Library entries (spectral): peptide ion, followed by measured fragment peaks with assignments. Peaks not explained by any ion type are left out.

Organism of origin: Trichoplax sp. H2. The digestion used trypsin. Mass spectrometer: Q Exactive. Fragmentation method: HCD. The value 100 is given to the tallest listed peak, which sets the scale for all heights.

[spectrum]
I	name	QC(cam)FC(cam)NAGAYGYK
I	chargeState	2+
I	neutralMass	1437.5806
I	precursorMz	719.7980
m/z & abundance & ion \\
120.0808 & 100 & immonium F \\
710.7899 & 82 & p-H2O++ \\
136.0753 & 69 & immonium Y \\
272.0695 & 60 & b2-NH3 \\
147.1126 & 57 & y1 \\
129.1021 & 57 & y1-H2O \\
275.0804 & 56 & int(C(cam)N) \\
658.3181 & 55 & y6 \\
367.1970 & 54 & y3 \\
1150.5061 & 43 & y10 \\
1003.4306 & 39 & y9 \\
530.2618 & 35 & y4 \\
129.0655 & 34 & int(AG) \\
843.3967 & 33 & y8 \\
729.3584 & 32 & y7 \\
130.0861 & 30 & y1-NH3 \\
419.1367 & 30 & b3-NH3 \\
289.0952 & 30 & b2 \\
133.0426 & 22 & immonium C(cam) \\
101.0713 & 17 & a1 \\
1111.3929 & 11 & b10-H2O \\
310.1765 & 11 & y2 \\
764.2448 & 10 & b6-NH3 \\
247.0851 & 9 & int(C(cam)N-CO) \\
601.2917 & 8 & y5 \\
584.2770 & 6 & y5-NH3 \\
Probability correct: 99%

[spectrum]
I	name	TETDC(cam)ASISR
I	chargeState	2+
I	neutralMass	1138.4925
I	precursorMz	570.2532
m/z & abundance & ion \\
203.1026 & 100 & a2 \\
231.0974 & 74 & b2 \\
909.4085 & 49 & y8 \\
693.3344 & 34 & y6 \\
462.2680 & 28 & y4 \\
533.3035 & 26 & y5 \\
808.3584 & 24 & y7 \\
262.1501 & 16 & y2 \\
84.0448 & 14 & immonium E-H2O \\
175.1189 & 13 & y1 \\
375.2345 & 10 & y3 \\
86.0970 & 9 & immonium L/I \\
102.0552 & 9 & immonium E \\
133.0431 & 8 & immonium C(cam) \\
332.1454 & 7 & b3 \\
159.0766 & 7 & int(AS) \\
189.0867 & 4 & int(TD-CO) \\
217.0828 & 3 & int(TD) \\
213.0858 & 3 & b2-H2O \\
561.2444 & 3 & p-H2O++ \\
455.2088 & 2 & y8++ \\
245.1263 & 2 & y2-NH3 \\
377.1135 & 2 & int(TDC(cam)) \\
158.0925 & 2 & y1-NH3 \\
347.1680 & 2 & y6++ \\
Probability correct: 99%

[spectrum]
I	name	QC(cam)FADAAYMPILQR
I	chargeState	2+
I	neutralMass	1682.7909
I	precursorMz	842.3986
m/z & abundance & ion \\
626.3964 & 100 & y5 \\
120.0805 & 88 & immonium F \\
136.0753 & 82 & immonium Y \\
175.1184 & 75 & y1 \\
757.4341 & 63 & y6 \\
419.1393 & 59 & b3-NH3 \\
920.4931 & 35 & y7 \\
1248.6416 & 33 & y11 \\
991.5311 & 31 & y8 \\
833.3999 & 29 & p-H2O++ \\
1395.6971 & 24 & y12 \\
1062.5687 & 24 & y9 \\
289.0945 & 23 & b2 \\
605.2052 & 20 & b5-NH3 \\
334.1389 & 18 & int(FAD) \\
Probability correct: 90%

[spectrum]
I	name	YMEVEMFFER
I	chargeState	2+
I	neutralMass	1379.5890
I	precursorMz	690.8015
m/z & abundance & ion \\
267.1155 & 100 & a2 \\
136.0756 & 80 & immonium Y \\
1086.4935 & 54 & y8 \\
120.0806 & 53 & immonium F \\
858.3787 & 45 & y6 \\
175.1185 & 37 & y1 \\
957.4567 & 37 & y7 \\
295.1110 & 32 & b2 \\
424.1530 & 31 & b3 \\
201.1230 & 26 & int(EV-CO) \\
729.3345 & 23 & y5 \\
102.0553 & 22 & immonium E \\
598.2990 & 20 & y4 \\
229.1181 & 16 & int(EV) \\
261.0898 & 8 & int(ME) \\
1068.4824 & 8 & y8-H2O \\
104.0532 & 8 & immonium M \\
158.0928 & 6 & y1-NH3 \\
1217.5223 & 6 & y9 \\
451.2333 & 6 & y3 \\
287.1348 & 6 & y2-NH3 \\
233.0952 & 5 & int(ME-CO) \\
304.1624 & 5 & y2 \\
Probability correct: 99%